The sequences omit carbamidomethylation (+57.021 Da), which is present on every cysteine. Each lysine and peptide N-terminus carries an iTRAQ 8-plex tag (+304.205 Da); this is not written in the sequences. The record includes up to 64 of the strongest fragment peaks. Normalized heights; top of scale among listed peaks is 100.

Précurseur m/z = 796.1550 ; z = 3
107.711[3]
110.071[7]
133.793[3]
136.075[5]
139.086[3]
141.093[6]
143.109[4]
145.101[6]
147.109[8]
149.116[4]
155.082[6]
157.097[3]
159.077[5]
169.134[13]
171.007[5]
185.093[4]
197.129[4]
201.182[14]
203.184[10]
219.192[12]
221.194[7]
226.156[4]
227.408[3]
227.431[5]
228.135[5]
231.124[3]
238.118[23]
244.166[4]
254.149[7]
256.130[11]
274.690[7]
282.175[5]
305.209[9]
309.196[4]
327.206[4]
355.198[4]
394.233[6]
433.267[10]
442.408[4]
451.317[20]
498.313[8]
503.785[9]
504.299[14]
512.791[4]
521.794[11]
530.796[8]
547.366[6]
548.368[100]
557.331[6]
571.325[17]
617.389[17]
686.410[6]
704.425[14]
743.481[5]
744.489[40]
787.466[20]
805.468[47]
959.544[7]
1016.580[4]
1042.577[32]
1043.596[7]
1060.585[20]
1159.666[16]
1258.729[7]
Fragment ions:
- 155.082: internal PG
- 159.077: internal GT
- 169.134: internal PV-28
- 197.129: internal PV
- 238.118: internal TPG-18
- 256.130: internal TPG
- 274.690: y2^2+
- 305.209: whole tag
- 355.198: internal PGTV
- 433.267: b1
- 451.317: y1
- 504.299: b2
- 548.368: y2
- 617.389: b3
- 686.410: b4-18
- 704.425: b4
- 744.489: y4
- 787.466: b5-18
- 805.468: b5
- 959.544: b7
- 1042.577: b8-18
- 1060.585: b8
- 1159.666: b9
- 1258.729: b10
Candidates: {"QALSTPGTVVLGTIPVPK": 0.99}
Molecular formula: C95[13C]14H188N26[15N]2O30
Theoretical neutral mass: 2385.4457 Da
Bond coverage: 12 of 17
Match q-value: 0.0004
Protein: Nucleoside-triphosphatase, cancer-related (NTPCR, A0A452EAE9)
Residues: 129-146
Taxon: Capra hircus
Order not shown by the fragments: P6-G7, L11-I14, P15-V16

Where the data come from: Sampled organism(s): Capra hircus. Sample details: strain: Anhui white goat; material: ovary; itraq mix: prepubertal and pubertal ovaries. Proteins were proteolysed with trypsin. The mass spectrometer used for acquisition was Q Exactive HF.